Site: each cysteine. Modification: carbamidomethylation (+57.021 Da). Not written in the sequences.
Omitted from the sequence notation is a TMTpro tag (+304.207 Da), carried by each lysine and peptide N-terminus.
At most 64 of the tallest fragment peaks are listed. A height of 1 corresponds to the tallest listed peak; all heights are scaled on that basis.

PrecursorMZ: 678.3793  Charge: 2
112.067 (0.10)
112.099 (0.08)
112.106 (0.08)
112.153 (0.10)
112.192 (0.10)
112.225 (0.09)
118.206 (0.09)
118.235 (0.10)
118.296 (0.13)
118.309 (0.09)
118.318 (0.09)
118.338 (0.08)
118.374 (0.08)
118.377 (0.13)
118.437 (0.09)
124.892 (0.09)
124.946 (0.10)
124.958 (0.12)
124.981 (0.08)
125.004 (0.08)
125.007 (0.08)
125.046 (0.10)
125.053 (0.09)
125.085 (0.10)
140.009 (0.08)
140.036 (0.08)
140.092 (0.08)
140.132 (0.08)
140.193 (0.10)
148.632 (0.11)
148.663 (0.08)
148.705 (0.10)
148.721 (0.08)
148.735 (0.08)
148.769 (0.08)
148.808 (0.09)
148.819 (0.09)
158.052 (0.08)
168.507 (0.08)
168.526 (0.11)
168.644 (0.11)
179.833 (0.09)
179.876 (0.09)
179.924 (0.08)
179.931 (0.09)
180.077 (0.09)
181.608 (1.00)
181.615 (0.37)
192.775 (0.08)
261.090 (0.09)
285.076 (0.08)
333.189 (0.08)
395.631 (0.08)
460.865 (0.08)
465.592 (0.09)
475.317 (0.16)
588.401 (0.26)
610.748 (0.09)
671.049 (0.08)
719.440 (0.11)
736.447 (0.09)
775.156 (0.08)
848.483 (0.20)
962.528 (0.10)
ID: AVLMENIVY
Est. probability: 60%
Competing matches: none close
Neutral mass: 1354.744 Da
Peak assignments: 475.32 is b2, 588.40 is b3, 719.44 is b4, 848.48 is b5, 962.53 is b6

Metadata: Organism of origin: Homo sapiens. The study asks why Merkel cell carcinoma cells are sensitive to PRMT5 inhibition. Cells were treated with a PRMT5 inhibitor for 4, 8 or 12 days and profiled by multiplexed TMT proteomics, alongside CRISPR screening and transcriptome analysis of detained intron splicing. The peptides result from digestion with trypsin. Recorded with HCD fragmentation (instrument: Orbitrap Eclipse).